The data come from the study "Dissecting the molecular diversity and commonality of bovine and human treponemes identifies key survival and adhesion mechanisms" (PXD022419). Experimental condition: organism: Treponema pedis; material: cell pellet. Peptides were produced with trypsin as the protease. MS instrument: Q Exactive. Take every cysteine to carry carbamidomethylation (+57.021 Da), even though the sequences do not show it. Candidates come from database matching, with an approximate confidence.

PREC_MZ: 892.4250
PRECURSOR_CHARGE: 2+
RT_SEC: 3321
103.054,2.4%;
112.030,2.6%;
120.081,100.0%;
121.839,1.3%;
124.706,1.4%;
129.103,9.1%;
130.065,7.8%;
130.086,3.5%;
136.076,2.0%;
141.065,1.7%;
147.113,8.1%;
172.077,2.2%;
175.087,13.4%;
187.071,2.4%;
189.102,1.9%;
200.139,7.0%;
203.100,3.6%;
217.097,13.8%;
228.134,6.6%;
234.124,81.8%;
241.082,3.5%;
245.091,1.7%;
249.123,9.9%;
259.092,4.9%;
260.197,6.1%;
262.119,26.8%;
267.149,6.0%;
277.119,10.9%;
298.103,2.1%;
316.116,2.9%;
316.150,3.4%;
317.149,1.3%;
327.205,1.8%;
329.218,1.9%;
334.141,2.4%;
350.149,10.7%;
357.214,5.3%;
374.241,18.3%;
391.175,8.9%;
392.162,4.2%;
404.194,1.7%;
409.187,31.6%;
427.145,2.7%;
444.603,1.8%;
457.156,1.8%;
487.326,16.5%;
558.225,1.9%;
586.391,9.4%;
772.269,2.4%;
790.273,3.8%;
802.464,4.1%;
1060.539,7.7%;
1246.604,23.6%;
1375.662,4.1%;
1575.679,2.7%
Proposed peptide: NFFEGEEETDVINIK
Reliability: 0.99
Calculated monoisotopic mass: 1782.8312 Da
Precursor error: +2.4 ppm
Bonds covered: 10 of 14
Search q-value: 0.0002
Precursor neutral mass: 1782.835 Da
Stretches of unproven order: N1-F2, G5-E6, T9-D10
Peak annotations: y1 147.113 | y2 260.197 | y3 374.241 | y4 487.326 | y5 586.391 | y7 802.464 | y9 1060.539 | y11 1246.604 | y12 1375.662 | b2 262.119 | b3 409.187 | y1-H2O 129.103 | y1-NH3 130.086 | y3-NH3 357.214 | b2-NH3 245.091 | b3-H2O 391.175 | b3-NH3 392.162 | a2 234.124 | EG internal 187.071 | IN-CO internal 200.139 | IN internal 228.134 | EE-H2O internal 241.082 | FE-CO internal 249.123 | EE internal 259.092 | FE internal 277.119 | EGE-H2O internal 298.103 | EGE internal 316.116 | TDV internal 316.150 | VIN internal 327.205 | FEG internal 334.141 | imm. F 120.081